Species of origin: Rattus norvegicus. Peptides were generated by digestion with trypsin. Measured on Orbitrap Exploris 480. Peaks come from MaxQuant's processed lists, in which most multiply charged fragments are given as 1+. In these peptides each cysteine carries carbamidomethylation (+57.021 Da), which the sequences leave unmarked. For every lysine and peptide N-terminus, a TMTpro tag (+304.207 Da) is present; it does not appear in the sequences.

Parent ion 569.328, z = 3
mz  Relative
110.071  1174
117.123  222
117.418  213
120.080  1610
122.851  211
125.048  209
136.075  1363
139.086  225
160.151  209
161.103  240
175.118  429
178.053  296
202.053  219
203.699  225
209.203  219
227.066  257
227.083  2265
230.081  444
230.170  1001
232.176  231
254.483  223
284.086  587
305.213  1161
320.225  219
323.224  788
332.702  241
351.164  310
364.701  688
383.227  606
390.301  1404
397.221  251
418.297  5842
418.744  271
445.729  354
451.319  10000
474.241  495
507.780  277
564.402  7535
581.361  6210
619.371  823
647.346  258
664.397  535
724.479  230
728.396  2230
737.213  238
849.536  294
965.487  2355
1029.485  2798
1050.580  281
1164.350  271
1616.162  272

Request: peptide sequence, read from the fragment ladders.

The uncharged mass of the precursor at m/z 569.328 (3+) is 1704.962 Da.

In the y series, reading runs from the C-terminus and begins at water plus a proton (19.018):
y1 451.319: +432.301 = K(+304.21)
y2 564.402: +113.083 = L/I
y ion 849.536: +285.134 = perhaps E + R, or V + W (order unknown)
Remainder from the last y ion to MH+: 856.43 = unidentified residues

b fragments, read from the N-terminus, starting with one proton (1.007):
b1 418.297: +417.290 = L/I with the terminal +304.21
b2 581.361: +163.064 = Y
b3 728.396: +147.035 = M(+15.99)
b ion 1029.485: +301.089 = perhaps D + W (order unknown)
Last b -> MH+ - H2O (whole peptide): 658.47 = unidentified residues

Between the cleavages of b 728.396 and y 849.536, by the precursor mass: 129.04 = E
Between the cleavages of b 1029.485 and y 849.536, by the precursor mass: 172.04 = perhaps D + G (order unknown)
Between the cleavages of b 1029.485 and y 564.402, by the precursor mass: 113.09 = L/I

The steps fix LYM(ox)E(172.04 Da)LLK, where a mass stands for residues that they leave open. Read L as L or I.

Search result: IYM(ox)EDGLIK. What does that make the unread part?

DG weighs 172.048, for the gap of 172.04.
Whole peptide: calculated 1704.962 Da, measured 1704.962.

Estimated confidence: confident
Ions assigned: 136.08: Y immonium, 305.21: whole tag, 390.30: a1, 418.30: b1, 451.32: y1, 564.40: y2, 581.36: b2, 664.40: b3-CH4SO, 728.40: b3, 849.54: y5, 965.49: b6-CH4SO, 1029.49: b6